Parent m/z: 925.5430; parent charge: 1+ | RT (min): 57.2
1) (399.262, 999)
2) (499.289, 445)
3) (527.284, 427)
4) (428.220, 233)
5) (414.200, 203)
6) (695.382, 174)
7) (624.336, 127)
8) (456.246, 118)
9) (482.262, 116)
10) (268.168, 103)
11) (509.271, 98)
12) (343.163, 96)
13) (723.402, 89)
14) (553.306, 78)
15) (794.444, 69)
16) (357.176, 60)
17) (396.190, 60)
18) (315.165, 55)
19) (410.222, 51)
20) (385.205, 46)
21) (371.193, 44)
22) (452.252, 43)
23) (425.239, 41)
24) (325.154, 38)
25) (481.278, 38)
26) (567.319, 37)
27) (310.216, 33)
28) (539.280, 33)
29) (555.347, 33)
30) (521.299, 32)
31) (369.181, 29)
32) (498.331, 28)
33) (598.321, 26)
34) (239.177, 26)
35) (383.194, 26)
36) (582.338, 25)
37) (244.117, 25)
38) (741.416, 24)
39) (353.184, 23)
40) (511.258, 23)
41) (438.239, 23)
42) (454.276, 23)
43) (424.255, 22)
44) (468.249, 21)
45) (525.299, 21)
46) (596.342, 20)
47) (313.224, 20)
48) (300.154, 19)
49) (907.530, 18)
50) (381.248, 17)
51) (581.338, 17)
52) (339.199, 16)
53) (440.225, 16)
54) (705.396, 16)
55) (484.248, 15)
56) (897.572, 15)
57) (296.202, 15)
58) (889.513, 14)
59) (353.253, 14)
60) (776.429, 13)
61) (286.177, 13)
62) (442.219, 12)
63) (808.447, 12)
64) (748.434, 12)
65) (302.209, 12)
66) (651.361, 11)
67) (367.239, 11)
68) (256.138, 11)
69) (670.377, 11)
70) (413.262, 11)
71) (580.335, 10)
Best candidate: ALADGVPVAL
Probability correct: 99%
Mods: none | Molecular formula: C42H72N10O13 | Precursor error: +8.3 ppm | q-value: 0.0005
Interpreted peaks: 399.26 = y4, 499.29 = a6, 527.28 = b6, 428.22 = b5, 624.34 = b7, 268.17 = PVA internal, 509.27 = b6-H2O, 343.16 = ADGV internal, 723.40 = b8, 794.44 = b9, 357.18 = LADG internal, 371.19 = b4, 555.35 = y6, 369.18 = DGVP internal, 498.33 = y5, 741.42 = y8, 596.34 = a7, 300.15 = LAD internal, 907.53 = precursor-H2O, 381.25 = y4-H2O, 705.40 = b8-H2O, 296.20 = VPV internal, 776.43 = b9-H2O, 302.21 = y3, 367.24 = VPVA internal, 670.38 = y7

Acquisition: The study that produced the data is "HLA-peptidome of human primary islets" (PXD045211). In terms of species, the sample is from Homo sapiens. The study asks how interferon-alpha changes the HLA class I peptide repertoire presented by pancreatic beta cells, relevant to type 1 diabetes. This dataset holds the validation arm: HLA-I-bound peptides eluted from untreated primary human islet preparations from two non-diabetic donors, each injected twice. The sample: material: pancreatic islets; clinical group: non-diabetic donor; treatment: none (untreated); extract: HLA class I-bound peptides (W6/32 immunoprecipitation). The peptides were analyzed without enzymatic digestion. MS/MS acquired on timsTOF SCP.